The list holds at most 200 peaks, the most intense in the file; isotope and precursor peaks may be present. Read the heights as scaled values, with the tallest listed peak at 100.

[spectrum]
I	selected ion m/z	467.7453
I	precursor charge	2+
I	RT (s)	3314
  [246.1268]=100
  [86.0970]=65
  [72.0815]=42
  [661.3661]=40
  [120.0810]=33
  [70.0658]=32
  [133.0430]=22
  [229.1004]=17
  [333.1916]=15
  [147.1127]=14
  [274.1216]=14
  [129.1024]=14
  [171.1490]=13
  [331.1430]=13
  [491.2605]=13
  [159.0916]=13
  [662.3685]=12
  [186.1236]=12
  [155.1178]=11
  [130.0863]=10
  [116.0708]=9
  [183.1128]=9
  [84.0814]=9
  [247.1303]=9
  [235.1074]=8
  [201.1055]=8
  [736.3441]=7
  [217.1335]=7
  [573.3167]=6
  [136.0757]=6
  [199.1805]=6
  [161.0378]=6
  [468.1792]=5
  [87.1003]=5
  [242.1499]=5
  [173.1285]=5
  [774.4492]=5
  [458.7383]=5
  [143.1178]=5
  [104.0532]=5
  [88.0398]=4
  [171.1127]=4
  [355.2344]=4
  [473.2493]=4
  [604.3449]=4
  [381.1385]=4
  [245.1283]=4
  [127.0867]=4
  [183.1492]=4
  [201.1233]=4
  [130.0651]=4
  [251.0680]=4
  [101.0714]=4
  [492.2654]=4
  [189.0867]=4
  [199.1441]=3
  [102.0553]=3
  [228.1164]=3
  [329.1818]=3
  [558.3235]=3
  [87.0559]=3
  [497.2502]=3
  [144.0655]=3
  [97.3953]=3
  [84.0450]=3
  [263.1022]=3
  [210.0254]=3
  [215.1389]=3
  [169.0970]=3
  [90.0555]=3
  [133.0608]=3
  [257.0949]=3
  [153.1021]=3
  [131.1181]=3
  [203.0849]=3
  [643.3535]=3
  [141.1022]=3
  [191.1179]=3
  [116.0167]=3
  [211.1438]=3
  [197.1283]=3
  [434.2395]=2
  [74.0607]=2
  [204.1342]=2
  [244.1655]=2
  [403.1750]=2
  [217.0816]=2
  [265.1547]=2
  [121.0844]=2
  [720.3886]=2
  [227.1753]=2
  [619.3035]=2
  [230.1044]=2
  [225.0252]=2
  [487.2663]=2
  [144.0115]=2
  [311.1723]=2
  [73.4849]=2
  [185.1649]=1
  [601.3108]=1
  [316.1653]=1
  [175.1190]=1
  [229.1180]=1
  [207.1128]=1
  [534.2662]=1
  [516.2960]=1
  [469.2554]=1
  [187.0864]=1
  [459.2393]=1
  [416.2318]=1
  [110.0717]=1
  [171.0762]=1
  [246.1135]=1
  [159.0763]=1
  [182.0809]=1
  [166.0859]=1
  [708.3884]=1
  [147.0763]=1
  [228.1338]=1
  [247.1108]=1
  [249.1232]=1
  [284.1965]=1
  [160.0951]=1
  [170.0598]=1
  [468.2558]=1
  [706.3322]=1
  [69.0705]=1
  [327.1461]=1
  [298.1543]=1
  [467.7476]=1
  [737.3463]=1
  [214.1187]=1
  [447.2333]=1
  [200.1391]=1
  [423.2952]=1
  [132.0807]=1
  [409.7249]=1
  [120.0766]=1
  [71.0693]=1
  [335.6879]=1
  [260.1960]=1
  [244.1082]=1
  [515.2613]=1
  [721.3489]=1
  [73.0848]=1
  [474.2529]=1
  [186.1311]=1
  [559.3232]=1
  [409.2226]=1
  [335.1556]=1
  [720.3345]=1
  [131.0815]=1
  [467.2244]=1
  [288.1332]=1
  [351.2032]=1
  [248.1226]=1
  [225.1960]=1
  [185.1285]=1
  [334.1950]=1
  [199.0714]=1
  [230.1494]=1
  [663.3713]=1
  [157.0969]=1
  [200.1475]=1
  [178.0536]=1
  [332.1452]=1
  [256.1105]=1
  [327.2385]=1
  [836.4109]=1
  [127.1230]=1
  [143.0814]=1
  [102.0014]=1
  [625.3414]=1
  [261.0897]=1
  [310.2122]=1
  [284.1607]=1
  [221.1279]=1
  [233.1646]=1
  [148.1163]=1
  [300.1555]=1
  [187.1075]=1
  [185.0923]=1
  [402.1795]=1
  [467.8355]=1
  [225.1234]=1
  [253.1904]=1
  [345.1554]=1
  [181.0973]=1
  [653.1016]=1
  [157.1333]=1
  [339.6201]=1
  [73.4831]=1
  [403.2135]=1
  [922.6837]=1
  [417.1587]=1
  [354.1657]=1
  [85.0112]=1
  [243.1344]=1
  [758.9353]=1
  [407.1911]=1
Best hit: C[+57.0215]LGLGTWK 99%
PTMs: carbamidomethylation on C1
Chemical formula: C42H67N11O11S
Calculated mass: 933.4742 Da
Mass error: +1.9 ppm
Bond coverage: 7 of 7
Species: Porites lobata
Precursor neutral mass: 933.476 Da
Specificity: one end was not made by the enzyme
Order not shown by the fragments: none
Fragment assignments: [(147.1127, "y1"), (333.1916, "y2"), (434.2395, "y3"), (491.2605, "y4"), (604.3449, "y5"), (661.3661, "y6"), (774.4492, "y7"), (274.1216, "b2"), (331.1430, "b3"), (129.1024, "y1-H2O"), (130.0863, "y1-NH3"), (316.1653, "y2-NH3"), (416.2318, "y3-H2O"), (473.2493, "y4-H2O"), (643.3535, "y6-H2O"), (256.1105, "b2-H2O"), (133.0430, "a1"), (246.1268, "a2"), (458.7383, "prec-H2O^2"), (467.7476, "prec^2"), (131.0815, "int. GT-CO"), (143.1178, "int. LG-CO"), (159.0763, "int. GT"), (171.1127, "int. LG"), (228.1338, "int. GLG"), (284.1965, "int. LGL"), (288.1332, "int. TW"), (327.1461, "int. GTW-H2O"), (329.1818, "int. GLGT"), (345.1554, "int. GTW"), (74.0607, "T immonium"), (84.0814, "K-NH3 immonium"), (86.0970, "L/I immonium"), (159.0916, "W immonium"), (87.1003, "L/I immonium+i"), (148.1163, "y1+i"), (160.0951, "W immonium+i"), (247.1303, "a2+i"), (332.1452, "b3+i"), (334.1950, "y2+i"), (459.2393, "prec-H2O^2+i"), (474.2529, "y4-H2O+i"), (492.2654, "y4+i"), (662.3685, "y6+i"), (663.3713, "y6+2i")]

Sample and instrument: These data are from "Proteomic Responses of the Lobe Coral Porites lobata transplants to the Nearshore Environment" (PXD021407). Species sampled: Porites lobata. Reciprocal transplant experiment with lobe coral colonies from a polluted nearshore site and a less polluted offshore site, testing whether the populations are locally adapted. Fragments of three colonies per population were back- or cross-transplanted for 30 days (4 origin-by-site treatments) and the coral host proteome was compared. Recorded for this sample: material: coral fragment; extract: host S9 post-mitochondrial protein fraction, tryptic digest. Protease for the digest: trypsin. Fragmentation was carried out by HCD, with Q Exactive as the instrument.